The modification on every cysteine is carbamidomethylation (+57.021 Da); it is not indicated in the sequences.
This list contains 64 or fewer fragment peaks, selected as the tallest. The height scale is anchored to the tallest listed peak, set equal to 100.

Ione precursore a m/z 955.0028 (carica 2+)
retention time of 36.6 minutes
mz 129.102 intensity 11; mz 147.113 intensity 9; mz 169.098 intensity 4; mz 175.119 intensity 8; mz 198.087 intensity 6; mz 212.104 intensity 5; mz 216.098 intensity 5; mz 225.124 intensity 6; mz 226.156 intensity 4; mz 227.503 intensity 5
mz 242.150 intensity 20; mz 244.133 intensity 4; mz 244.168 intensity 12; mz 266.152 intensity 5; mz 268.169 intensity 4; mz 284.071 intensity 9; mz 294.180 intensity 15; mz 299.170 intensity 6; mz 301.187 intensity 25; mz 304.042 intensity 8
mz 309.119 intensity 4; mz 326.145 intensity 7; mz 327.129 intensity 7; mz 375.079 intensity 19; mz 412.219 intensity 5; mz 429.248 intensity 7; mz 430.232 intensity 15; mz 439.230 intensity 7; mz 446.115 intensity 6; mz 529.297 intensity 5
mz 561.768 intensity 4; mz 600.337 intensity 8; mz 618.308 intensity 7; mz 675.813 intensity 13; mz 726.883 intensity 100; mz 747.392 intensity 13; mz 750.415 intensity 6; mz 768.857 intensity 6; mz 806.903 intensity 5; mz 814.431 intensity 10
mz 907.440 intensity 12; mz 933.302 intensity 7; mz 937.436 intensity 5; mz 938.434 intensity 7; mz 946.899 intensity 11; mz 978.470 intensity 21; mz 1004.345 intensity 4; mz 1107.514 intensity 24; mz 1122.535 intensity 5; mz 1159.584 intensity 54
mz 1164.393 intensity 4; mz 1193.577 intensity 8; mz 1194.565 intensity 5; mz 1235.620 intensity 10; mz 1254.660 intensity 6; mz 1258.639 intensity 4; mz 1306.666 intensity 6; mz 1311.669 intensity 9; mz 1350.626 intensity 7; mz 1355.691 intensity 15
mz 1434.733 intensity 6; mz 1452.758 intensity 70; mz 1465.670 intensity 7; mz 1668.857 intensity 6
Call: LQGSAPPVPDTVSAEEALK (confidence 0.90)
PTMs: none
Chemical formula: C83H137N21O30
Backbone bonds with an ion: 8 of 18
Organism: Bos taurus
Residues the ladder does not order: L1-Q2, S4-A5, P9-V12, S13-L18
Ion assignments:
129.10	y_1-H2O
147.11	y_1
169.10	AP internal
198.09	GSA-H2O internal
216.10	GSA internal
225.12	b_2-NH3
242.15	b_2
266.15	APP internal
294.18	PPV internal
299.17	b_3
439.23	b_5-H2O
726.88	y_14(2+)
747.39	y_7
750.42	b_8
1159.58	y_11
1258.64	y_12
1355.69	y_13
1434.73	y_14-H2O
1452.76	y_14

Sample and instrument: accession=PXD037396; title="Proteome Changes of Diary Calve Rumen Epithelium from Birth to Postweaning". Sampled organism(s): Bos taurus. Recorded for this sample: strain: Holstein; material: rumen epithelium. The digesting enzyme was trypsin. Run on Q Exactive HF, fragmented with HCD.